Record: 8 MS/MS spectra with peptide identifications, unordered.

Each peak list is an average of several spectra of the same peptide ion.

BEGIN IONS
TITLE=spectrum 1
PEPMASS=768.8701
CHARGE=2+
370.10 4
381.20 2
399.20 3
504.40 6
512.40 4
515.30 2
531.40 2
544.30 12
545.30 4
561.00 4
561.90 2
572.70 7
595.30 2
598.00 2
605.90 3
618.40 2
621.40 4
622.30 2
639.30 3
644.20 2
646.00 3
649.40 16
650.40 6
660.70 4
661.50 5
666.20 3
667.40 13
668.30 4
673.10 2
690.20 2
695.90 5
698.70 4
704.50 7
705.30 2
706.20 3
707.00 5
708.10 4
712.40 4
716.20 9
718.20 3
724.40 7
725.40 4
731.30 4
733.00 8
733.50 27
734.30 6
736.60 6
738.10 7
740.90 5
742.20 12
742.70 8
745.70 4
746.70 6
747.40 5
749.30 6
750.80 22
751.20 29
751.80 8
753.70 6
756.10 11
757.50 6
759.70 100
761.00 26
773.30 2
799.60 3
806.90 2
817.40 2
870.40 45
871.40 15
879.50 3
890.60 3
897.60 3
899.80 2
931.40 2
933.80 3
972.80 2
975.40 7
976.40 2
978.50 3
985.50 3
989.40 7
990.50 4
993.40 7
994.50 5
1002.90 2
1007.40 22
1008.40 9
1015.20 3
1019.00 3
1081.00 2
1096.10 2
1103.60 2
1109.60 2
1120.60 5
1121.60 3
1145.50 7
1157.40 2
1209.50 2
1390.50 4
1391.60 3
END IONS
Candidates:
- ESSLLHPNDSFYK	0.99
Explained intensity: 41%
Taxon: Schizosaccharomyces pombe
Ions assigned:
precursor-H2O^2 759.70
y(7) 870.40
y(8) 1007.40
b(6)-H2O 649.40
y(7)+i 871.40
b(6) 667.40
y(4) 544.30
y(8)+i 1008.40
b(9) 993.40
b(9)-H2O 975.40
y(8)-H2O 989.40
b(6)-H2O+i 650.40
b(9)+i 994.50
y(9) 1120.60
b(6)+i 668.30
y(4)+i 545.30
b(5)-H2O 512.40
b(4)-H2O 399.20
y(9)+i 1121.60

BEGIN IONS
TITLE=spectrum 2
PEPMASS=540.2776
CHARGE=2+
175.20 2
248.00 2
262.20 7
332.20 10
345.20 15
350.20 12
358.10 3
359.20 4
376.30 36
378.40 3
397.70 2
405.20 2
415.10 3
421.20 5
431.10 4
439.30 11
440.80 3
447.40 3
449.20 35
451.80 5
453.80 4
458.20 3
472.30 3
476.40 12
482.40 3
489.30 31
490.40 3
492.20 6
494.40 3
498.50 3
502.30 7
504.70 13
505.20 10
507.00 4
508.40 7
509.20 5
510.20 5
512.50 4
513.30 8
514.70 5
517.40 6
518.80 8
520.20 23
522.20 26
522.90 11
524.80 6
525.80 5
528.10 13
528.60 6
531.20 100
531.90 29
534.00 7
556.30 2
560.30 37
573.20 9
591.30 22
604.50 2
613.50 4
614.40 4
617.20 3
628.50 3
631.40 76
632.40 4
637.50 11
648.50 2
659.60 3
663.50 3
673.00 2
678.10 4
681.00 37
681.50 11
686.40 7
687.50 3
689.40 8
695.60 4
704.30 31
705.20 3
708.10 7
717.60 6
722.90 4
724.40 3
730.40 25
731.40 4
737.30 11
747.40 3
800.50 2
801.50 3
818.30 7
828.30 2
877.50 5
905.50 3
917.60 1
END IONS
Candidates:
- DSFVAALNSR	0.99
Explained intensity: 55%
Taxon: Schizosaccharomyces pombe
Ions assigned:
precursor-H2O^2 531.20
y(6) 631.40
y(5) 560.30
y(3) 376.30
b(4) 449.20
y(4) 489.30
b(7) 704.30
y(7) 730.40
b(5) 520.20
b(6) 591.30
b(3) 350.20
y(8)^2 439.30
b(3)-H2O 332.20
b(6)-H2O 573.20
b(5)-H2O 502.30
b(7)-H2O 686.40
y(2) 262.20
a(4) 421.20
y(3)-NH3 359.20
y(7)+i 731.40
y(6)+i 632.40
y(4)-NH3 472.30
b(7)+i 705.20
b(9) 905.50
y(4)+i 490.40
b(7)-H2O+i 687.50
b(8)-H2O 800.50

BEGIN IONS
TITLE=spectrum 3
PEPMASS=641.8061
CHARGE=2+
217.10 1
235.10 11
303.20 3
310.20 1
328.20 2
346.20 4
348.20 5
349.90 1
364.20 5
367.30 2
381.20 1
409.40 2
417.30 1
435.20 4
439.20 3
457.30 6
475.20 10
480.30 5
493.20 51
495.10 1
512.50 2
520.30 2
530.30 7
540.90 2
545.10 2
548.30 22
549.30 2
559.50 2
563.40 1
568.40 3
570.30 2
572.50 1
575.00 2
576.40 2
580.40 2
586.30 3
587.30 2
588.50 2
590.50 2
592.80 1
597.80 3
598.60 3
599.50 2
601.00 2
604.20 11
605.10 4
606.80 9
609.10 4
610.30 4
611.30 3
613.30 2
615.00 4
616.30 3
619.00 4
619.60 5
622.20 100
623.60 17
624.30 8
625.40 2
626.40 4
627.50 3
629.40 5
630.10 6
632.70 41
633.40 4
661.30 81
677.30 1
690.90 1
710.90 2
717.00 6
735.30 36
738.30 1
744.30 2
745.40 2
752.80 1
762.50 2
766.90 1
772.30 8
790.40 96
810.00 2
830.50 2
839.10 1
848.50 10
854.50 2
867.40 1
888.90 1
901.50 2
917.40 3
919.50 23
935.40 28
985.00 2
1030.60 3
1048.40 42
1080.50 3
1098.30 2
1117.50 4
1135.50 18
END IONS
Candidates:
- IAYSLLEEESE	0.99
Explained intensity: 77%
Taxon: Schizosaccharomyces pombe
Ions assigned:
y(5) 622.20
b(7) 790.40
b(6) 661.30
y(4) 493.20
b(9) 1048.40
precursor-H2O^2 632.70
y(6) 735.30
y(8) 935.40
b(8) 919.50
b(5) 548.30
b(10) 1135.50
y(5)-H2O 604.20
y(2) 235.10
y(4)-H2O 475.20
y(7) 848.50
b(7)-H2O 772.30
b(5)-H2O 530.30
y(3) 364.20
b(3) 348.20
b(10)-H2O 1117.50
y(5)-H2O+i 605.10
y(3)-H2O 346.20
b(4) 435.20
y(9)-H2O 1080.50
b(9)-H2O 1030.60
y(8)-H2O 917.40
b(8)-H2O 901.50
b(5)+i 549.30
a(5) 520.30

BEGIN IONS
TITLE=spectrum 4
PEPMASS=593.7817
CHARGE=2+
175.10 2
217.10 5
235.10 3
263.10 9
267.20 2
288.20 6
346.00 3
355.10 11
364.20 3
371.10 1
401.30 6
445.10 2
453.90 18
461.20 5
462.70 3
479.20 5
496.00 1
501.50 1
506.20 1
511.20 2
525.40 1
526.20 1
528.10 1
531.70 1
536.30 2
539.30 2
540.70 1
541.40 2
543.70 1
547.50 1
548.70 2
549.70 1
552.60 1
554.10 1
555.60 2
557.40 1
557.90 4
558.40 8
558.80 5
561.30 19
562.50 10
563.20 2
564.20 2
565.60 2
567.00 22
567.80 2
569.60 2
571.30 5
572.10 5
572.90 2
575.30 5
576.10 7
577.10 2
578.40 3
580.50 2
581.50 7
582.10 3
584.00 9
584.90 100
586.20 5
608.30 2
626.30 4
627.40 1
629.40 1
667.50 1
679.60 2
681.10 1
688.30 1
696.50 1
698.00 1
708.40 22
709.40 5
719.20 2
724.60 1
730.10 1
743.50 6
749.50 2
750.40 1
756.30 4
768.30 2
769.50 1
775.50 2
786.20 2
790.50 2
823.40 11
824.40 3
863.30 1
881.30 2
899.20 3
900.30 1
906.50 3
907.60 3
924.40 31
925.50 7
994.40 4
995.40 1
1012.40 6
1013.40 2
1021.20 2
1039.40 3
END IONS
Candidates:
- FDTDFC[+57.0215]LLR	0.99
Explained intensity: 61%
Taxon: Schizosaccharomyces pombe
Ions assigned:
precursor-H2O^2 584.90
y(7) 924.40
y(5) 708.40
y(4) 561.30
y(7)-H2O^2 453.90
y(6) 823.40
y(5)^2 355.10
b(2) 263.10
y(7)+i 925.50
b(8) 1012.40
y(3) 401.30
y(2) 288.20
b(4) 479.20
y(5)+i 709.40
b(4)-H2O 461.20
b(8)-H2O 994.40
b(5) 626.30
y(7)^2 462.70
y(8) 1039.40
b(3) 364.20
y(7)-H2O 906.50
y(6)+i 824.40
a(2) 235.10
b(6) 786.20
y(1) 175.10
b(7)-H2O 881.30
b(6)-H2O 768.30
b(5)-H2O 608.30
b(8)+i 1013.40
b(8)-H2O+i 995.40
b(5)+i 627.40

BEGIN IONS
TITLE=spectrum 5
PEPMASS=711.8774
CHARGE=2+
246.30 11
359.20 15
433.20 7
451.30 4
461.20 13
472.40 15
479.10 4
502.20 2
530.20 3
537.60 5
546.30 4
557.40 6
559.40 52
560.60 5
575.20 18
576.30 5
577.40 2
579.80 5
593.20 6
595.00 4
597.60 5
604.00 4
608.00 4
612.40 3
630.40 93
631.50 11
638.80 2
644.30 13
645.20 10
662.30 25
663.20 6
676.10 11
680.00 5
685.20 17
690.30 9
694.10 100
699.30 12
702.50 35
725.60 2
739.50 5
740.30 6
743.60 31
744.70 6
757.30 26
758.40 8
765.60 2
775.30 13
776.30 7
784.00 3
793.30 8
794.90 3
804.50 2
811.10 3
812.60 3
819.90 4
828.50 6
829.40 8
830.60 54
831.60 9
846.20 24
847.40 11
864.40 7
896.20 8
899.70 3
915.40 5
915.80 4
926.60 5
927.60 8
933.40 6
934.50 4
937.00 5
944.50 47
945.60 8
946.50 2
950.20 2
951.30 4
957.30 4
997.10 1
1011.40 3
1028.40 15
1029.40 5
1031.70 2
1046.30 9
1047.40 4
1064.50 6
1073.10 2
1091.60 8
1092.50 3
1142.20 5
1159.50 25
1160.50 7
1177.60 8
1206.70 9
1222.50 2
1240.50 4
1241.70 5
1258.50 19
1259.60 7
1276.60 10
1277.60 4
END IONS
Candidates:
- ESDFNSLASLIVK	0.99
Explained intensity: 55%
Taxon: Schizosaccharomyces pombe
Ions assigned:
y(6) 630.40
y(8) 830.60
y(5) 559.40
y(9) 944.50
precursor-H2O^2 702.50
y(7) 743.60
b(11)-H2O 1159.50
b(6)-H2O 662.30
b(5)-H2O 575.20
y(4) 472.40
y(3) 359.20
b(4)-H2O 461.20
b(7)-H2O 775.30
y(6)+i 631.50
y(2) 246.30
b(12) 1276.60
y(11) 1206.70
y(8)+i 831.60
b(11) 1177.60
y(9)-NH3 927.60
y(9)+i 945.60
b(7) 793.30
y(10) 1091.60
b(8) 864.40
b(9)-H2O 933.40
b(5) 593.20
y(7)+i 744.70
b(10) 1064.50
y(9)-H2O 926.60
y(5)+i 560.60
b(9) 951.30
a(4) 451.30
b(4) 479.10
b(12)+i 1277.60
y(6)-H2O 612.40
y(8)-H2O 812.60
y(10)+i 1092.50
y(7)-H2O 725.60

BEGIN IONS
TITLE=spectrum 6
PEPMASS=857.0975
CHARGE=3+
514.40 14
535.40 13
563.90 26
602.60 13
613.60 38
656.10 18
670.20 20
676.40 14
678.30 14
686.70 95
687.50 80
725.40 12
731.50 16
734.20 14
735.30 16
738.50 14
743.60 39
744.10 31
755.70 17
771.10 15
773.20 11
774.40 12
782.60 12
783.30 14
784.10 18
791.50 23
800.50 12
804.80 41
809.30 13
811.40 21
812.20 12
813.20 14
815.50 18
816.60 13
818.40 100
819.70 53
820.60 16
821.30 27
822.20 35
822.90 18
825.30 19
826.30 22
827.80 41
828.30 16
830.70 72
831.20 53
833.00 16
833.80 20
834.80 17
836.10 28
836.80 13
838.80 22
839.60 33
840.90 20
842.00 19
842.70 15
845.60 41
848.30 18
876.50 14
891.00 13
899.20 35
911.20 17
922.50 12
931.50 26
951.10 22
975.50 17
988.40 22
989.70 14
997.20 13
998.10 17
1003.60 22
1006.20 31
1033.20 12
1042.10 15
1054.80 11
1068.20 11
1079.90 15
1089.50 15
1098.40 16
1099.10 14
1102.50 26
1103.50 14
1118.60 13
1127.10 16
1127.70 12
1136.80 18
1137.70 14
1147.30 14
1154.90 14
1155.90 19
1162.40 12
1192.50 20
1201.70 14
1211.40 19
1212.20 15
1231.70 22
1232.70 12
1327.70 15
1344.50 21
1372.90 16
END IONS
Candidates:
- APENFTISEHVIENGISEDLINK	0.99
Explained intensity: 22%
Taxon: Schizosaccharomyces pombe
Ions assigned:
y(7) 818.40
b(15)^2 819.70
b(11)^2 613.60
y(16)^2 899.20
y(18)^2 1006.20
b(10)^2 563.90
y(8) 931.50
y(10) 1102.50
y(9) 988.40
y(11) 1231.70
y(20)^2 1136.80
y(6) 731.50
b(19)^2 1042.10
y(10)+i 1103.50
b(16)^2 876.50
y(11)+i 1232.70
b(7) 773.20

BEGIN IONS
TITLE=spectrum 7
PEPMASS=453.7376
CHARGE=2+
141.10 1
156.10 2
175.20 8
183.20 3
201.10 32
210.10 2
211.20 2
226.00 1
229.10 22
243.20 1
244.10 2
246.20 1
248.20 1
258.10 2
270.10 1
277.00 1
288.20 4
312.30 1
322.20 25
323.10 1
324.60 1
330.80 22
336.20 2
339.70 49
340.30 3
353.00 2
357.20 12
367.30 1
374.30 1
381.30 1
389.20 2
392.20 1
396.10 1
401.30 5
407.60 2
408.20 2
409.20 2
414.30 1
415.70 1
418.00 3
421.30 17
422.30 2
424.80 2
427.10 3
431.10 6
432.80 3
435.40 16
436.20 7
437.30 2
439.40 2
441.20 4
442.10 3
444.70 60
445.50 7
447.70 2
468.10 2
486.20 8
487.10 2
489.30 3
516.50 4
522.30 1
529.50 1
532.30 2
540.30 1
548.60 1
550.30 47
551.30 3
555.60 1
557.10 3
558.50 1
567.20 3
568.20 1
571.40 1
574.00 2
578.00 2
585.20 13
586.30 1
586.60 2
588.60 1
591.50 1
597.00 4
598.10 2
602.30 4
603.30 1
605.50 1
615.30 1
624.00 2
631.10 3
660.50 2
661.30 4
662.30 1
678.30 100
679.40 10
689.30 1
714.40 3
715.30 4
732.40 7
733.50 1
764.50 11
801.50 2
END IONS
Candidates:
- DIQEVFR	0.99
Explained intensity: 72%
Taxon: Schizosaccharomyces pombe
Ions assigned:
y(5) 678.30
precursor-H2O^2 444.70
y(5)^2 339.70
y(4) 550.30
a(2) 201.10
y(2) 322.20
b(2) 229.10
y(5)-H2O^2 330.80
y(3) 421.30
b(5) 585.20
b(3) 357.20
y(5)+i 679.40
b(4) 486.20
y(1) 175.20
b(6) 732.40
b(6)-NH3 715.30
y(5)-NH3 661.30
b(5)-H2O 567.20
y(4)+i 551.30
b(6)-H2O 714.40
b(4)+i 487.10
y(3)+i 422.30
b(5)-H2O+i 568.20
b(6)+i 733.50
b(5)+i 586.30
y(5)-NH3+i 662.30

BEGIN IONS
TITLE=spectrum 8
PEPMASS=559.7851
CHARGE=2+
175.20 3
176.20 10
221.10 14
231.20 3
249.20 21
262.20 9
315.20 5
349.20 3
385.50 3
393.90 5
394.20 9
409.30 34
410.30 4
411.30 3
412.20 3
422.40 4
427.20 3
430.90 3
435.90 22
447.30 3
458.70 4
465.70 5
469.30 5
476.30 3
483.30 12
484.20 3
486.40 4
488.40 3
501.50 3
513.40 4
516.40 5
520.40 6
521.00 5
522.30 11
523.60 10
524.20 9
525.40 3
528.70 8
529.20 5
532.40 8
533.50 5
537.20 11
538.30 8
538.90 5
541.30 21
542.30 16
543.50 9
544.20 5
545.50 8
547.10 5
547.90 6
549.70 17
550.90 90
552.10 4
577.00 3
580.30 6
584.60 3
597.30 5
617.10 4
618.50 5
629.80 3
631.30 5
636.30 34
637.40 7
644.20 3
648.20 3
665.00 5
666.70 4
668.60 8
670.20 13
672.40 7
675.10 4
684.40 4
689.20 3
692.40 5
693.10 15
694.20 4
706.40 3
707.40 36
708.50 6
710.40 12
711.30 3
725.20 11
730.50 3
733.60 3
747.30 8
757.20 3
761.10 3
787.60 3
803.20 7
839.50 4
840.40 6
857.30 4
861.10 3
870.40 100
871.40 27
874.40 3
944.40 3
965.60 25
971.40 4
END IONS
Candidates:
- FTYANIFSR	0.99
Explained intensity: 53%
Taxon: Schizosaccharomyces pombe
Ions assigned:
y(7) 870.40
precursor-H2O^2 550.90
y(6) 707.40
y(3) 409.30
y(5) 636.30
y(7)+i 871.40
y(7)^2 435.90
b(2) 249.20
a(2) 221.10
b(6) 710.40
b(4) 483.30
y(4) 522.30
b(3)-H2O 394.20
y(2) 262.20
y(5)+i 637.40
y(6)+i 708.50
b(5)-NH3 580.30
b(7)-NH3 840.40
b(6)-H2O 692.40
b(5) 597.30
y(3)+i 410.30
b(7)-H2O 839.50
b(8) 944.40
y(1) 175.20
b(6)+i 711.30
b(4)+i 484.20
b(2)-H2O 231.20

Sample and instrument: Sampled organism(s): Schizosaccharomyces pombe. Precursors were fragmented using CID. MS2 resolution: low (0.5 m/z tolerance).